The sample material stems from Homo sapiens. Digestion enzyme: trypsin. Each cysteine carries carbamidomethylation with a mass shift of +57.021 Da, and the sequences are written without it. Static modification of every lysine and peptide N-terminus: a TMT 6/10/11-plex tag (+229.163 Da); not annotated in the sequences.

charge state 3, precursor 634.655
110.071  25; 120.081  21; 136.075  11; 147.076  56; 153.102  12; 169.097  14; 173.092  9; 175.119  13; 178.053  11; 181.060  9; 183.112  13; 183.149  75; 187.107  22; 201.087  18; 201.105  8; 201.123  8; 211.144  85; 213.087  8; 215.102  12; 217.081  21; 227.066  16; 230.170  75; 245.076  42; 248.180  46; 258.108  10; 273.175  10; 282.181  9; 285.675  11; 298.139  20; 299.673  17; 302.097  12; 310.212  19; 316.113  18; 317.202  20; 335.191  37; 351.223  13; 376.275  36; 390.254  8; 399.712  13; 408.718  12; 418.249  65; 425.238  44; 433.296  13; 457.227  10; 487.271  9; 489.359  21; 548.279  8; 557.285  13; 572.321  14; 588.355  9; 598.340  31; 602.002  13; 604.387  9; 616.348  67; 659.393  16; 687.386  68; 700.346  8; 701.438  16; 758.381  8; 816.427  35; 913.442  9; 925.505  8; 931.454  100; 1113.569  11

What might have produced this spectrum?
STPTAEDVTAPLVDEGA
Probability: 99%
Lower-ranked matches: none

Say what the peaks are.
147.076: y2; 230.170: intact tag; 258.108: y3-H2O; 282.181: internal APL; 302.097: internal DEG; 310.212: internal PLV; 316.113: internal AED; 317.202: b1; 390.254: a2; 418.249: b2; 425.238: internal PLVD; 457.227: internal LVDE; 588.355: a4; 598.340: b4-H2O; 616.348: b4; 659.393: a5; 687.386: b5; 700.346: y7; 816.427: b6; 913.442: b7-H2O; 931.454: b7; 1113.569: b9-H2O

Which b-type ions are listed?
b1, b2, b4, b5, b6 and b7.

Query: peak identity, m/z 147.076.
The peak at m/z 147.076 is y2: the last 2 residues (GA), charge 1+.

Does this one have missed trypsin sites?
No.

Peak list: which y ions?
y2 and y7.